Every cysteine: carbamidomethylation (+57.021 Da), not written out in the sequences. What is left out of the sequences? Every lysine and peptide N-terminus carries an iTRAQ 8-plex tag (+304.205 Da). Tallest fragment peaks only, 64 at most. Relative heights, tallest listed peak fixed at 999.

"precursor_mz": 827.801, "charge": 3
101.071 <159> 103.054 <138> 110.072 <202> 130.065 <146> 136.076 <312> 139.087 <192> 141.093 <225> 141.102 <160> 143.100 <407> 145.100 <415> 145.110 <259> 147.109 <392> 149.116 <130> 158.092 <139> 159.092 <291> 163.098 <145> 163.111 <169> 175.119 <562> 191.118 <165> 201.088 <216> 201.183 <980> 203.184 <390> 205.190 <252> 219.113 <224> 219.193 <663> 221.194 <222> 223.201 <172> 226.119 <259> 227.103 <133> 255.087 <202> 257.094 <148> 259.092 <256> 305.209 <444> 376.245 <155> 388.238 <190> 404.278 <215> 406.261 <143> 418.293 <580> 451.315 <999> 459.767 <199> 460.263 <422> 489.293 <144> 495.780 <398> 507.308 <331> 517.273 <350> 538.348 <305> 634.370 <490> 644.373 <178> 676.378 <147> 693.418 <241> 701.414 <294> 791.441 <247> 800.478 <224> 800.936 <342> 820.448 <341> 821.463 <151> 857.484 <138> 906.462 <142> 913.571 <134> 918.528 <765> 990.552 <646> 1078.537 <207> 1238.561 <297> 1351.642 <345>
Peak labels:
y1: 451.315
y5: 918.528
b6: 990.552
b3: 634.370
cleaved tag: 305.209
b4: 820.448
imm. W: 159.092
y3: 693.418
y5^2+: 459.767
imm. Q: 101.071
b1: 406.261
Call: TIDWVAFAEIIPQNQK, probability 99%
From protein: ATP synthase peripheral stalk subunit d, mitochondrial (ATP5PD, O75947) | Species: Homo sapiens

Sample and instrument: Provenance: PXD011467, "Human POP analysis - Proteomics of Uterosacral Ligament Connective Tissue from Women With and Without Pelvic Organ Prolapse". The sample was sourced from Homo sapiens. Sample details: material: uterosacral ligament connective tissue. Protein cleavage by trypsin. The instrument in this experiment was Q Exactive.